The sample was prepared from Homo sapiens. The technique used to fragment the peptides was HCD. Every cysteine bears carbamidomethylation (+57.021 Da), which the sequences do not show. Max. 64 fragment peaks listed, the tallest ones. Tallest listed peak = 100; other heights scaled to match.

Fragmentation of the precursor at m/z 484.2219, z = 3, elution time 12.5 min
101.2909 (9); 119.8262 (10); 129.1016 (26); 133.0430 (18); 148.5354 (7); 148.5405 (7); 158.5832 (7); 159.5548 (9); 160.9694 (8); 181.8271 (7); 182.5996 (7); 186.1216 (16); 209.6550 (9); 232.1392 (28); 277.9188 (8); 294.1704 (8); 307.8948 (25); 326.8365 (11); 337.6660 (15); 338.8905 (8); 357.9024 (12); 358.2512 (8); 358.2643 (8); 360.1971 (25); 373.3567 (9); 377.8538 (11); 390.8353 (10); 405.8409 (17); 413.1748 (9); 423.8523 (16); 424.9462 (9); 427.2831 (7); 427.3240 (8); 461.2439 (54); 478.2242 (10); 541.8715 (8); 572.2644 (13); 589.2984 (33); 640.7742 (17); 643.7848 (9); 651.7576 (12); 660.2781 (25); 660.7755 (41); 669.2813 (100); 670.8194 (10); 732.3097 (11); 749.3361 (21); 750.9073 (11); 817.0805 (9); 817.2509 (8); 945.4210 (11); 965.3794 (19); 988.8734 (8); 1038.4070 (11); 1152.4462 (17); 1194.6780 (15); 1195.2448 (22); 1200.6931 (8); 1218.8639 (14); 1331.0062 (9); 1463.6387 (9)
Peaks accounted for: y2 +GR = 232.1392, y3 +Q = 360.1971, y4 +T = 461.2439, y5 +Q = 589.2984, y6 +C = 749.3361, y8 +CE = 1038.4070, y9 +N = 1152.4462, y10^2+ +K = 640.7742, y11^2+ +G = 669.2813, y6-NH3 = 732.3097, y11-H2O^2+ = 660.2781, y11-NH3^2+ = 660.7755, int GK = 186.1216, imm. C(cam) = 133.0430
Ranking:
  IGKNCECQTQGR - 99%
Theoretical neutral mass: 1449.6453 Da; Precursor mass error: -1.0 ppm; Backbone bonds with an ion: 9 of 11; Observed mass: 1449.644 Da; Residues whose order the peaks leave open: C5-E6, G11-R12